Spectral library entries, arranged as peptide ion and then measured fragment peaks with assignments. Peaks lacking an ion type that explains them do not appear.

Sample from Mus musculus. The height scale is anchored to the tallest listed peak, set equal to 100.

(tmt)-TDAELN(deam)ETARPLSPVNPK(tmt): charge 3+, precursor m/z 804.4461
169.13 5 internal PV-CO
197.13 5 internal PV
230.17 100 whole tag
298.18 10 internal PLS
303.22 8 a1
311.17 7 internal PVN
331.22 12 b1
376.28 42 y1
446.25 52 b2
473.33 89 y2
517.28 13 b3
587.37 20 y3
618.33 11 a4
646.33 38 b4
704.93 6 y11++
759.41 18 b5
769.45 13 y12++
783.50 21 y5
870.53 7 y6
874.44 43 b6
970.00 6 b16++
1003.48 16 b7
1080.66 11 y8
1104.53 7 b8
1175.57 5 b9
1314.64 7 b10-NH3
Match confidence: 0.99